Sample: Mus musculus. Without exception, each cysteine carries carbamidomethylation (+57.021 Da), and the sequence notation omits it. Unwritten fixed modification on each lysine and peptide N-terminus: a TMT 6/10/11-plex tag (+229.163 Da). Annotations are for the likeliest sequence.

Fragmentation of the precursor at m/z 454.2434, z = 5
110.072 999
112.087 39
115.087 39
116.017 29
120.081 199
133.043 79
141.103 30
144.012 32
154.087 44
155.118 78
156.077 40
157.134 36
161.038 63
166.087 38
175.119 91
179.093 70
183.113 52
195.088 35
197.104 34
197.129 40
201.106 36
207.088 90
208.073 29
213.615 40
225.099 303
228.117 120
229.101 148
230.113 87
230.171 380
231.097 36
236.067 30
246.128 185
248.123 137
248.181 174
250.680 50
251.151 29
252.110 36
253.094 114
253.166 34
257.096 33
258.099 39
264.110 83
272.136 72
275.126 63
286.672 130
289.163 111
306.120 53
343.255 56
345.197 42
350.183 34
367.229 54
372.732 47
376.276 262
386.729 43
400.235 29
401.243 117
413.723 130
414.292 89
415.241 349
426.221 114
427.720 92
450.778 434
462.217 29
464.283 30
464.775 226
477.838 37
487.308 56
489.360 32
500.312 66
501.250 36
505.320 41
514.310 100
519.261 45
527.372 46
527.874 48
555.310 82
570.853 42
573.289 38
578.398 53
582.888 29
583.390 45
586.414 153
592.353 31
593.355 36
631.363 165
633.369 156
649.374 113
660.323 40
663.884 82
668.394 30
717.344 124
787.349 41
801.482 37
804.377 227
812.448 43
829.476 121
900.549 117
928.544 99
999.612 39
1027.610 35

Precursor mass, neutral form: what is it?
2266.181 Da, obtained as 5 × (m/z − 1.00728).

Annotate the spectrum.
175.119 = y1 +R, 289.163 = y2 +N, 426.221 = y3 +H, 213.615 = y3^2, 573.289 = y4 +F, 660.323 = y5 +S, 717.344 = y6 +G, 804.377 = y7 +S, 286.672 = b3^2 +ARN[Deamidated], 386.729 = b5^2 +IS, 829.476 = b6 +G, 415.241 = b6^2, 928.544 = b7 +V, 464.775 = b7^2, 1027.610 = b8 +V, 514.310 = b8^2, 570.853 = b9^2 +L, 663.884 = b11^2 +AD, 272.136 = y2-NH3, 787.349 = y7-NH3, 462.217 = y8-H2O^2, 555.310 = b3-NH3, 668.394 = b4-NH3, 812.448 = b6-NH3, 801.482 = a6, 900.549 = a7, 999.612 = a8, 110.072 = imm. H, 112.087 = imm. R-NH3, 120.081 = imm. F, 230.171 = whole tag

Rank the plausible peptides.
ARN[Deamidated]ISGVVLADHSGSFHNR (almost certain, 99%)

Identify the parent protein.
Nicastrin (Ncstn, P57716), residues 432 to 450.

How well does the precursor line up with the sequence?
The calculated m/z comes out at 454.2427, for an error of +1.6 ppm.

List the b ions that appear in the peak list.
b3, b5, b6, b7, b8, b9 and b11.